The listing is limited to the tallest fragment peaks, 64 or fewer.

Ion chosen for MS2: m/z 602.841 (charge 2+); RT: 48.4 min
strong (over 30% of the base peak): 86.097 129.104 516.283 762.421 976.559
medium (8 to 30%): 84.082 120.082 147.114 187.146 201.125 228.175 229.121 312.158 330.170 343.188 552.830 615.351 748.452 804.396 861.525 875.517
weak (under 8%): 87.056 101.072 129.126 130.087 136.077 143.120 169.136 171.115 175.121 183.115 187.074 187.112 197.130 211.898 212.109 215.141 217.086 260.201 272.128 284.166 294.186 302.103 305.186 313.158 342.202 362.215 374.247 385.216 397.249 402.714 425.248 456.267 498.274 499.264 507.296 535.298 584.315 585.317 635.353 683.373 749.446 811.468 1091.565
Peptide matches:
* LDTIFVPNTGK	firm
PTMs: none
Chemical formula: C55H89N13O17
Calculated monoisotopic mass: 1203.6499 Da
Intensity explained: 71%
Protein: Non-selective voltage-gated ion channel VDAC3 (VDAC3, Q9Y277)
Residues: 99-109
Taxon: Homo sapiens
Measured neutral mass: 1203.667 Da
Peptide ends: one end was not made by the enzyme
Labelled peaks: K-17 immonium at 84.082, L/I immonium at 86.097, N immonium at 87.056, F immonium at 120.082, y1-18 at 129.104, y1-17 at 130.087, y1 at 147.114, internal VP-28 at 169.136, y2-17 at 187.112, internal TI-28 at 187.146, internal VP at 197.130, a2 at 201.125, internal TI at 215.141, internal DT at 217.086, b2 at 229.121, y3 at 305.186, b3-18 at 312.158, b3 at 330.170, b4-18 at 425.248, y5-18 at 498.274, y5 at 516.283, y6 at 615.351, y7 at 762.421, y8 at 875.517, y9 at 976.559

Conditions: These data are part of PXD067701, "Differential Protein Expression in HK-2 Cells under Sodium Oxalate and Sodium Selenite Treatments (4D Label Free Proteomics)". Sample species: Homo sapiens. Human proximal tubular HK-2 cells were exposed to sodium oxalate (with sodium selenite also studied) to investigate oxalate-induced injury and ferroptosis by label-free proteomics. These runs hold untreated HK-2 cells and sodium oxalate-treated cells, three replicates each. Sample details: strain: HK-2; material: cells. Enzyme: trypsin. Instrument: Q Exactive; fragmentation: HCD.